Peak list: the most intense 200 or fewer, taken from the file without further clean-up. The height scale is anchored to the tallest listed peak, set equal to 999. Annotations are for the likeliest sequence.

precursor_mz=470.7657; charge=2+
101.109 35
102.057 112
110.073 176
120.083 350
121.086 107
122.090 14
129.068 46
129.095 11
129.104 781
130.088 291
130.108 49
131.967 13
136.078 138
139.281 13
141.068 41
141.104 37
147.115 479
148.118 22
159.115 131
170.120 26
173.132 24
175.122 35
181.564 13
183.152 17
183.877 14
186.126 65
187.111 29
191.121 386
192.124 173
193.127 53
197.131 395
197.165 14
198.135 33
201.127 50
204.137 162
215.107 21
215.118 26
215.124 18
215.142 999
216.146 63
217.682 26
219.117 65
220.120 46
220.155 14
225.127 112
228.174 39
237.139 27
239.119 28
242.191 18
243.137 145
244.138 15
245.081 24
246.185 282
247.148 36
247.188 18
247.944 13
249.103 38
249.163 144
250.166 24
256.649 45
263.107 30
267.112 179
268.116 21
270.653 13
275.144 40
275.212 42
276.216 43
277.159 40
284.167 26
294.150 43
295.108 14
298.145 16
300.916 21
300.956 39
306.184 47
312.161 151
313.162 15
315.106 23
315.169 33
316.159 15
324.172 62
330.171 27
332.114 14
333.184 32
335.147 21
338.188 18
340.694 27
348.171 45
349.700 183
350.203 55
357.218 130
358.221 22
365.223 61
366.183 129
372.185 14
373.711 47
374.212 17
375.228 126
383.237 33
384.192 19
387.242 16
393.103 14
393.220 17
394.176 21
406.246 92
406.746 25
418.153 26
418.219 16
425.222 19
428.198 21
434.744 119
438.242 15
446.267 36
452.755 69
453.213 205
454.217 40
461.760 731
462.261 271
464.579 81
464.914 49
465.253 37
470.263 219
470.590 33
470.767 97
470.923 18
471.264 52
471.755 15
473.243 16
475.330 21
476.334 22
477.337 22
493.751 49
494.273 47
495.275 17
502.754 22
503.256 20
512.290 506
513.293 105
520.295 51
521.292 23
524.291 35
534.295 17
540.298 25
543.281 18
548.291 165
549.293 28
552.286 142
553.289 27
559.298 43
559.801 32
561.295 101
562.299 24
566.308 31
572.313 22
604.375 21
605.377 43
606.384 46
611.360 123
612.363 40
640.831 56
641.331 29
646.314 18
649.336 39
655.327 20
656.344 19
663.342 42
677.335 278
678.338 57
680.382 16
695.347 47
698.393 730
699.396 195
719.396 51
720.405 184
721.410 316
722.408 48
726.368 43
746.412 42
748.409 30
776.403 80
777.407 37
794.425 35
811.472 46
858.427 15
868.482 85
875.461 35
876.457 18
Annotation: 101.109 Imm-K, 102.057 a_1+, 110.073 Imm-H, 129.104 y_1-H2O+, 130.088 y_1-NH3+, 130.108 y_1-H2O+ 13C, 147.115 y_1+, 148.118 y_1+ 13C, 159.115 internal SV-CO, 173.132 internal LS-CO, 187.111 internal SV, 201.127 internal LS, 215.142 a_2+, 216.146 a_2+ 13C, 225.127 b_2-H2O+, 228.174 y_2-H2O+, 237.139 internal VH, 239.119 internal HE-CO, 243.137 b_2+, 244.138 b_2+ 13C, 246.185 y_2+, 247.188 y_2+ 13C, 249.103 internal HE-H2O, 256.649 y_4++, 267.112 internal HE, 268.116 internal HE 13C, 306.184 y_5++, 312.161 b_3-H2O+, 313.162 b_3-H2O+ 13C, 324.172 internal SVH, 330.171 b_3+, 340.694 y_6-H2O++, 348.171 internal VHE-H2O, 349.700 y_6++, 350.203 y_6++ 13C, 357.218 y_3-H2O+, 358.221 y_3-H2O+ 13C, 366.183 internal VHE, 375.228 y_3+, 406.246 y_7++, 406.746 y_7++ 13C, 453.213 internal SVHE, 454.217 internal SVHE 13C, 461.760 parent-H2O++, 462.261 parent-H2O++ 13C, 465.253 internal VHEV, 470.767 parent++, 471.264 parent++ 13C, 512.290 y_4+, 513.293 y_4+ 13C, 548.291 b_5-H2O+, 549.293 b_5-H2O+ 13C, 611.360 y_5+, 612.363 y_5+ 13C, 677.335 b_6-H2O+, 678.338 b_6-H2O+ 13C, 680.382 y_6-H2O+, 695.347 b_6+, 698.393 y_6+, 699.396 y_6+ 13C, 776.403 b_7-H2O+, 777.407 b_7-H2O+ 13C, 811.472 y_7+
Potential peptides:
* ELSVHEVK 99%
Monoisotopic mass: 939.5025 Da | Precursor mass error: +15.2 ppm | Bond coverage: 7 of 7 | Protein's organism: Brochothrix thermosphacta | Measured neutral mass: 939.517 Da | Stretches of unproven order: none
Likely also present: KYIEEGKDLEGK (3+, m/z 470.26): 204.137 y_2+, 333.184 y_3+, 446.267 y_4+, 561.295 y_5+, 663.342 b_5+, 746.412 y_7+, 875.461 y_8+

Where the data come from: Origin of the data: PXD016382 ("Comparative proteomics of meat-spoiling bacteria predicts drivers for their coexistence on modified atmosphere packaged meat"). Conditions of this sample: material: bacterial cells; medium: meat simulation medium; time: exponential growth phase. The protein sample was treated with trypsin for digestion. Mass spectrometer: Q Exactive HF-X. Fragmentation method: HCD.